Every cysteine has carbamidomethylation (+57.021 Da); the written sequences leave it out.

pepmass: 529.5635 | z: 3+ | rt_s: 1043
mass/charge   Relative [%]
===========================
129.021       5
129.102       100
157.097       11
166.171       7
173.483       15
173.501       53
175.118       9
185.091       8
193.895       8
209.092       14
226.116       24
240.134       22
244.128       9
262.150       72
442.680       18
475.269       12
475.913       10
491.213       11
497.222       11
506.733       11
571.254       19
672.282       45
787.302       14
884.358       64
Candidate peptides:
* DKSDEKPSYCN(deam)SR, probability 0.99
Modified residues: deamidation on N11 | Molecular formula: C63H99N19O27S | Theoretical neutral mass: 1585.6679 Da | Mass error: +0.5 ppm | Explained intensity: 53% | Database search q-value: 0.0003 | Source protein: Prolow-density lipoprotein receptor-related protein 1 (Lrp1, Q91ZX7) | Taxon: Mus musculus | Measured neutral mass: 1585.669 Da
Peak assignments: 175.118 y1; 262.150 y2; 787.302 y6; 884.358 y7; 442.680 y7++; 506.733 y8++; 571.254 y9++; 672.282 y11++; 244.128 b2; 226.116 b2-H2O; 157.097 int. PS-CO; 185.091 int. PS

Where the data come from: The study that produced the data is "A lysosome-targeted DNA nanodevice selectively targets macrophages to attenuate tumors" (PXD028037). Sample source (organism): Mus musculus. The study asks why tumor-associated macrophages cross-present antigens poorly, linking this to hyperactive lysosomal cysteine protease activity, and tests a lysosome-targeted DNA nanodevice (E64-DNA) that inhibits these proteases in mouse tumor models. Proteomics compared whole-cell lysates of M1 and M2 bone marrow-derived macrophages and sorted M1-like and M2-like tumor-associated macrophages. Proteins were cut into peptides with trypsin. The mass spectrometer used was Orbitrap Fusion Lumos, with HCD as the fragmentation method.